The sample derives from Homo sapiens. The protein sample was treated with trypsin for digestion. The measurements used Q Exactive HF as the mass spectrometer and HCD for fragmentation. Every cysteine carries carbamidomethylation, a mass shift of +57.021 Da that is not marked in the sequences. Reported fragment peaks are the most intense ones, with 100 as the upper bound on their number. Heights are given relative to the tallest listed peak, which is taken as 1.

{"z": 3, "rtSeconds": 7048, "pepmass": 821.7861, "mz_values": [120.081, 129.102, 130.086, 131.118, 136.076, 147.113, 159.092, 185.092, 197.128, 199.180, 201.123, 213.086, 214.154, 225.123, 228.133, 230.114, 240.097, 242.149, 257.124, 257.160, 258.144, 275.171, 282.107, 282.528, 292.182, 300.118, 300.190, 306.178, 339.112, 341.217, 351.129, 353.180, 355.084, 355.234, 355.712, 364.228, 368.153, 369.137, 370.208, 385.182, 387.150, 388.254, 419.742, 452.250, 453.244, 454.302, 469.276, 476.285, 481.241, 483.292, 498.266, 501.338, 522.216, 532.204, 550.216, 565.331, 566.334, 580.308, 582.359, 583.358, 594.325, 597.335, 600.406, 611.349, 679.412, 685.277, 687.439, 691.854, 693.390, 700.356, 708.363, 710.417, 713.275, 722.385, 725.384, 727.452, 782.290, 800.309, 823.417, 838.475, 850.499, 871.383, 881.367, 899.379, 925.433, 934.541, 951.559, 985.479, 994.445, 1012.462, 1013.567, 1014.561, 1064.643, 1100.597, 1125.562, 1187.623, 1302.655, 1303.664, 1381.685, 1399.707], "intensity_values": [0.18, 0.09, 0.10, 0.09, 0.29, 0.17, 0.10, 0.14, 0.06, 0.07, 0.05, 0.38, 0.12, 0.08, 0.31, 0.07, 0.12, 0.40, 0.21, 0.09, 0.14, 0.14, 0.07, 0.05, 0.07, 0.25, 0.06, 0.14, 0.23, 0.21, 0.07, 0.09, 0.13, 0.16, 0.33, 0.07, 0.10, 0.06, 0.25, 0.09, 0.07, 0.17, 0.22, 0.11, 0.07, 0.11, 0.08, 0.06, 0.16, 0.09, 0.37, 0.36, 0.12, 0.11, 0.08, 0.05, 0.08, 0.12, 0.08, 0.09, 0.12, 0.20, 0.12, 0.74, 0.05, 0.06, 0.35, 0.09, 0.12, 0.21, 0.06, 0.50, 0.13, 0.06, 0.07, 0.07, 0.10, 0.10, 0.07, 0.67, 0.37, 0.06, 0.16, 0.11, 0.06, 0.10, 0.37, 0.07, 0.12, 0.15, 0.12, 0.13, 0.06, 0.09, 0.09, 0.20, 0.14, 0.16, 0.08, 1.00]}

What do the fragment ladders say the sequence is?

Converting the precursor at m/z 821.7861 (3+) to neutral mass gives 2462.336 Da.

Beginning at water plus a proton (19.018), read the y ions from the C-terminus:
y1 147.113: +128.095 = K
y2 275.171: +128.058 = Q
y3 388.254: +113.083 = L/I
y4 501.338: +113.084 = L/I
y5 600.406: +99.068 = V
y6 687.439: +87.033 = S
y7 850.499: +163.060 = Y
y8 1013.567: +163.068 = Y
y9 1100.597: +87.030 = S
y10 1187.623: +87.026 = S
y11 1302.655: +115.032 = D
y12 1399.707: +97.052 = P
Subtract the last y ion from the whole peptide (MH+): 1063.64 = a gap of unknown composition

b series from the N-terminal end, starting value H+ (1.007):
b2 242.149: +241.142 = a gap that may be L/I + Q (this step gives no order)
b3 370.208: +128.059 = Q
b4 498.266: +128.058 = Q
b5 611.349: +113.083 = L/I
b6 710.417: +99.068 = V
b7 838.475: +128.058 = Q
b8 951.559: +113.084 = L/I
b9 1064.643: +113.084 = L/I

These steps get as far as <gap 241.142>QQLVQLLPDSSYYSVLLQK, leaving the gaps open. L stands for leucine or isoleucine, which have the same mass.

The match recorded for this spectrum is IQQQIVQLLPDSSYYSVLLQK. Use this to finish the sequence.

241.142 Da is IQ, whose residues add up to 241.143.
Calculated mass 2462.342 Da; observed 2462.336 Da.

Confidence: almost certain, 99%
Annotated peaks: 1399.707 y12; 611.349 b5; 838.475 b7; 710.417 b6; 242.149 b2; 213.086 internal PD; 498.266 b4; 951.559 b8; 850.499 y7; 501.338 y4; 687.439 y6; 228.133 internal VQ; 136.076 imm(Y); 370.208 b3; 300.118 internal PDS; 257.124 internal QQ; 341.217 internal QIV; 700.356 y12++; 1187.623 y10; 147.113 y1; 388.254 y3; 481.241 b4-NH3; 355.234 internal QLL; 1303.664 y11 M+1; 275.171 y2; 185.092 internal PD-CO; 1302.655 y11; 258.144 y2-NH3; 713.275 internal PDSSYY; 600.406 y5; 693.390 b6-NH3; 1013.567 y8; 214.154 a2; 454.302 internal IVQL; 130.086 y1-NH3; 934.541 b8-NH3; 583.358 a5; 129.102 y1-H2O; 353.180 b3-NH3; 1100.597 y9; 385.182 internal QQQ; 257.160 y2-H2O; 1381.685 y12-H2O; 550.216 internal PDSSY; 469.276 internal QQIV; 225.123 b2-NH3; 387.150 internal PDSS; 282.107 internal PDS-H2O; 300.190 internal SVL; 1064.643 b9